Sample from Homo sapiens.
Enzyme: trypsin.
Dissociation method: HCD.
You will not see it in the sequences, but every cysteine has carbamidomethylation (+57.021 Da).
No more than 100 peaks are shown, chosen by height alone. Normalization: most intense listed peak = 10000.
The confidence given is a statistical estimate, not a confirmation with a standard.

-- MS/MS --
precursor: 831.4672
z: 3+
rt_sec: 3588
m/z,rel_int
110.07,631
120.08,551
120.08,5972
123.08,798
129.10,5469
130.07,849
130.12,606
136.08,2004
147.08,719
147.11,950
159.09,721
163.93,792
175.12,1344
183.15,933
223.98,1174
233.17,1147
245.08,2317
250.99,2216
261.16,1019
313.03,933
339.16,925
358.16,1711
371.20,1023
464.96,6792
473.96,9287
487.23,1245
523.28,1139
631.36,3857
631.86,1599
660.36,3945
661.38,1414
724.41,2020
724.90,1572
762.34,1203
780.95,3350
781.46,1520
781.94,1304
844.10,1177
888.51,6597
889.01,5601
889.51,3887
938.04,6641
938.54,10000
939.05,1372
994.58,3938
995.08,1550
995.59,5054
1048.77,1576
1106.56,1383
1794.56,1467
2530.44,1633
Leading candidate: EDLFIVSKLWPTFFERPLVR [strong, 90%]
Elemental formula: C121H182N28O29 | Calculated mass: 2491.3628 Da | Intensity explained: 51% | Bond coverage: 9 of 19 | Source protein: Aldo-keto reductase family 1 member B10 (AKR1B10, O60218) | Protein positions: 71-90 | Protein's organism: Homo sapiens
Peak labels: {"120.08": "Imm-F", "159.09": "Imm-W", "175.12": "y1", "245.08": "b2", "358.16": "b3", "487.23": "b4-18", "631.36": "y10^2+", "631.86": "y10^2+ 13C", "724.41": "y11^2+", "724.90": "y11^2+ 13C", "780.95": "y12^2+", "888.51": "y14^2+", "889.01": "y14^2+ 13C", "889.51": "y14^2+ 13C2", "938.04": "y15^2+", "938.54": "y15^2+ 13C", "939.05": "y15^2+ 13C2", "994.58": "y16^2+", "995.08": "y16^2+ 13C"}